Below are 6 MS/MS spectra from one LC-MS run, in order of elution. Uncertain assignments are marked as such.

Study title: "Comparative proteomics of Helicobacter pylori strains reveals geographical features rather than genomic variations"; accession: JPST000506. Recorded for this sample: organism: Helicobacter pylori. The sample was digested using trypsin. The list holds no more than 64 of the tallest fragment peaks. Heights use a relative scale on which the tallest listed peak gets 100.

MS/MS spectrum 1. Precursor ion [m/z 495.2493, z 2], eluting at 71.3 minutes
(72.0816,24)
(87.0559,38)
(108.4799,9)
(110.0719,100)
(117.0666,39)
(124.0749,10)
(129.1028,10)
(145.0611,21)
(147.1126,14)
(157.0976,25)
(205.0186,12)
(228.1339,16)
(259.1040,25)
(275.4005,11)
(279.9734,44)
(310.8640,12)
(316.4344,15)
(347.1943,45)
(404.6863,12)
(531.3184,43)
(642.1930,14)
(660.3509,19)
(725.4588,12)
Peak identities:
| m/z | ion |
|---|---|
| 147.1126 | y1 |
| 347.1943 | y3 |
| 531.3184 | y5 |
| 660.3509 | y6 |
| 145.0611 | b2 |
| 259.1040 | b3 |
| 129.1028 | y1-H2O |
| 117.0666 | a2 |
| 87.0559 | imm N |
What it could be: {"SGNAEAIAEK": "99%"}
Chemical formula: C40H68N12O17
Intensity explained: 45%
Bonds covered: 6 of 9
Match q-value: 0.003
Species: Helicobacter pylori

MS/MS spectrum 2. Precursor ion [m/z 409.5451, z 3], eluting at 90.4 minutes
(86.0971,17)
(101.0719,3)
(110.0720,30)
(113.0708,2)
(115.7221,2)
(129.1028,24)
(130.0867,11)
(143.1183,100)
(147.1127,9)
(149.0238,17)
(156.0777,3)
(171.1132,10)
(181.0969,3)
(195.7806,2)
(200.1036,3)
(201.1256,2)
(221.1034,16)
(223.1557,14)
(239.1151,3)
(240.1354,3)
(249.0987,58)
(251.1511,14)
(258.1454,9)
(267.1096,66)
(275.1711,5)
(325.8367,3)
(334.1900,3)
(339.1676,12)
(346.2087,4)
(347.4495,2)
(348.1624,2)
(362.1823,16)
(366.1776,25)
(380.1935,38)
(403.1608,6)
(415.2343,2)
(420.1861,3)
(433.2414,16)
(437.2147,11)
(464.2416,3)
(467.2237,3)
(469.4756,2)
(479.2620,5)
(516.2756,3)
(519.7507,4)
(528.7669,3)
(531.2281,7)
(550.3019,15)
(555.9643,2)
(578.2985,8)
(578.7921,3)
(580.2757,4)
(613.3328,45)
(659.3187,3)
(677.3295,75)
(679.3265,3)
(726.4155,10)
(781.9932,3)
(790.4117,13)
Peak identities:
| m/z | ion |
|---|---|
| 147.1127 | y1 |
| 275.1711 | y2 |
| 346.2087 | y3 |
| 433.2414 | y4 |
| 580.2757 | y5 |
| 677.3295 | y6 |
| 339.1676 | y6^2 |
| 790.4117 | y7 |
| 464.2416 | y8^2 |
| 528.7669 | y9^2 |
| 578.2985 | y10^2 |
| 171.1132 | b2 |
| 437.2147 | b4 |
| 550.3019 | b5 |
| 129.1028 | y1-H2O |
| 130.0867 | y1-NH3 |
| 258.1454 | y2-NH3 |
| 415.2343 | y4-H2O |
| 516.2756 | y5-CH4SO |
| 613.3328 | y6-CH4SO |
| 659.3187 | y6-H2O |
| 726.4155 | y7-CH4SO |
| 519.7507 | y9-H2O^2 |
| 143.1183 | a2 |
| 200.1036 | internal AQ |
| 223.1557 | internal HL-CO |
| 239.1151 | internal EH-CO |
| 249.0987 | internal EH-H2O |
| 251.1511 | internal HL |
| 267.1096 | internal EH |
| 362.1823 | internal EHL-H2O |
| 366.1776 | internal VEH |
| 380.1935 | internal EHL |
| 479.2620 | internal VEHL |
| 86.0971 | imm L/I |
| 101.0719 | imm Q |
| 110.0720 | imm H |
What it could be: {"AVEHLPM(ox)SAQK": "75%"}

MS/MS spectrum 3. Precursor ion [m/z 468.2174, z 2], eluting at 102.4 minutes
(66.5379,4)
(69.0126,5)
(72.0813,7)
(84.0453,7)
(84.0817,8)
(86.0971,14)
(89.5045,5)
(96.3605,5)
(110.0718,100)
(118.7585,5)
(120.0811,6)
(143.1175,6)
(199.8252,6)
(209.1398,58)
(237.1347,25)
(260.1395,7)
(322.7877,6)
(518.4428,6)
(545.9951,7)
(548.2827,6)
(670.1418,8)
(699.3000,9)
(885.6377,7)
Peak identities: no ion series assigned
What it could be: unknown

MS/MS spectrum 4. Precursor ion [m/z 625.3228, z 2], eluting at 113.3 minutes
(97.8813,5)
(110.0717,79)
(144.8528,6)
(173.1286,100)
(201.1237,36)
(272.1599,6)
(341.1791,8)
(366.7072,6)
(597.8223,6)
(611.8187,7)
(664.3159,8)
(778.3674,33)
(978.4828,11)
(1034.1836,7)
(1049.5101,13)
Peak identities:
| m/z | ion |
|---|---|
| 664.3159 | y6 |
| 778.3674 | y7 |
| 978.4828 | y9 |
| 1049.5101 | y10 |
| 201.1237 | b2 |
| 272.1599 | b3 |
| 341.1791 | b4-H2O |
| 173.1286 | a2 |
What it could be: {"SLASINTNSNTK": "90%"}
Chemical formula: C50H88N16O21
Intensity explained: 65%
Bonds covered: 4 of 11
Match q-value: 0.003
Species: Helicobacter pylori

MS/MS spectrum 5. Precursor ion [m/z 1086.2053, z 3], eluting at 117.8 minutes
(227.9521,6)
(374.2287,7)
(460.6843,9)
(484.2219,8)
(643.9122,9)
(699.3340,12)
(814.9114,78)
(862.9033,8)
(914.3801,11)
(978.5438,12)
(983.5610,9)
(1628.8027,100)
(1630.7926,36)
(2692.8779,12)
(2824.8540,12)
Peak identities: no ion series assigned
What it could be: none found

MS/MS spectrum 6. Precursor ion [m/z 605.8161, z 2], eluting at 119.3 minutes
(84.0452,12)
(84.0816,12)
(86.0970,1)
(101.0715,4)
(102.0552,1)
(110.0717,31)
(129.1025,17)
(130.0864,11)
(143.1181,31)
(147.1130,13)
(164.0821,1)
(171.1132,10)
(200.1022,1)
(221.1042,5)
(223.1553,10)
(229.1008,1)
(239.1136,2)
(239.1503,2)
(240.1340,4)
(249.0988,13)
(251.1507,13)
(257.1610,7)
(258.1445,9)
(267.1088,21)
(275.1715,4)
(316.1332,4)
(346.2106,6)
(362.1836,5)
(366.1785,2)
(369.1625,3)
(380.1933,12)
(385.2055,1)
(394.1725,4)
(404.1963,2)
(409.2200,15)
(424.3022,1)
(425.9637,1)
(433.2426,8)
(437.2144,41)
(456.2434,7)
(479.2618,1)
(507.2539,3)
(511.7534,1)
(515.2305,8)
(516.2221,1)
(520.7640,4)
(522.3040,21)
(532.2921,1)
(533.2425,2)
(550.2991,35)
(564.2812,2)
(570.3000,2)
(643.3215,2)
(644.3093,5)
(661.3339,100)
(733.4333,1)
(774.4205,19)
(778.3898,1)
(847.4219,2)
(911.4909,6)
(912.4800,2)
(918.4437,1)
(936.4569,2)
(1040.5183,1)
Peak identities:
| m/z | ion |
|---|---|
| 147.1130 | y1 |
| 275.1715 | y2 |
| 346.2106 | y3 |
| 433.2426 | y4 |
| 564.2812 | y5 |
| 661.3339 | y6 |
| 774.4205 | y7 |
| 456.2434 | y8^2 |
| 1040.5183 | y9 |
| 520.7640 | y9^2 |
| 570.3000 | y10^2 |
| 171.1132 | b2 |
| 437.2144 | b4 |
| 550.2991 | b5 |
| 778.3898 | b7 |
| 936.4569 | b9 |
| 129.1025 | y1-H2O |
| 130.0864 | y1-NH3 |
| 257.1610 | y2-H2O |
| 258.1445 | y2-NH3 |
| 643.3215 | y6-H2O |
| 644.3093 | y6-NH3 |
| 511.7534 | y9-H2O^2 |
| 532.2921 | b5-H2O |
| 847.4219 | b8-H2O |
| 918.4437 | b9-H2O |
| 143.1181 | a2 |
| 409.2200 | a4 |
| 522.3040 | a5 |
| 200.1022 | internal AQ |
| 223.1553 | internal HL-CO |
| 229.1008 | internal PM |
| 239.1136 | internal EH-CO |
| 249.0988 | internal EH-H2O |
| 251.1507 | internal HL |
| 267.1088 | internal EH |
| 316.1332 | internal PMS |
| 362.1836 | internal EHL-H2O |
| 366.1785 | internal VEH |
| 380.1933 | internal EHL |
| 479.2618 | internal VEHL |
| 515.2305 | internal PMSAQ |
| 84.0452 | imm E-H2O |
| 84.0816 | imm K-NH3 |
| 86.0970 | imm L/I |
| 101.0715 | imm Q |
| 102.0552 | imm E |
| 110.0717 | imm H |
What it could be: {"AVEHLPMSAQK": "75%"}